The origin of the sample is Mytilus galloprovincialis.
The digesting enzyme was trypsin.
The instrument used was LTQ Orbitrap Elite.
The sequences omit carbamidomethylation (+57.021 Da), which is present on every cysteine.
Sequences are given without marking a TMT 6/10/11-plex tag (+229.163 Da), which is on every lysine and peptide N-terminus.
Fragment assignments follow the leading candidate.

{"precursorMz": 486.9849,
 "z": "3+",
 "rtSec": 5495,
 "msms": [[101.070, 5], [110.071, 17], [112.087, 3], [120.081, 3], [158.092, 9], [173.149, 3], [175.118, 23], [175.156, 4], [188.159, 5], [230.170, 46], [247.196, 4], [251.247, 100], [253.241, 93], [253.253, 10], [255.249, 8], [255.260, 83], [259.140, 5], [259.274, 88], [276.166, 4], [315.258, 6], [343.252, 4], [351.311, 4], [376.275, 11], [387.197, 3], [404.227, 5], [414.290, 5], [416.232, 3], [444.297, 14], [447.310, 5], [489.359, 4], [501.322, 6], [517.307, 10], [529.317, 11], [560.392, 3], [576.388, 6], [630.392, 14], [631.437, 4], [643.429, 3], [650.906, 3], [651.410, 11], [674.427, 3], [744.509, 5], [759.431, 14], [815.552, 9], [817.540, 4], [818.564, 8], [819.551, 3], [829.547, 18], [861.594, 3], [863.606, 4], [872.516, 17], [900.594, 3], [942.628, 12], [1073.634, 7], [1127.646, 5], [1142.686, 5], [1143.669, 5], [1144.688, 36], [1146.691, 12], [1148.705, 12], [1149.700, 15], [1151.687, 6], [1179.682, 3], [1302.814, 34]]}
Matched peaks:
101.070	immonium Q
112.087	immonium R-NH3
158.092	y1-NH3
175.118	y1
230.170	cleaved tag
259.140	y2-NH3
276.166	y2
387.197	y3-NH3
404.227	y3
517.307	y4
630.392	y5
759.431	y6
829.547	b3
872.516	y7
942.628	b4
Ranking:
#1 KIEILQTR | fairly confident
Molecular formula: C60[13C]8H121N15[15N]2O17
Monoisotopic mass: 1457.9335 Da
Error: -0.5 ppm
Matched intensity: 21%
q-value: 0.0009
Observed mass: 1457.933 Da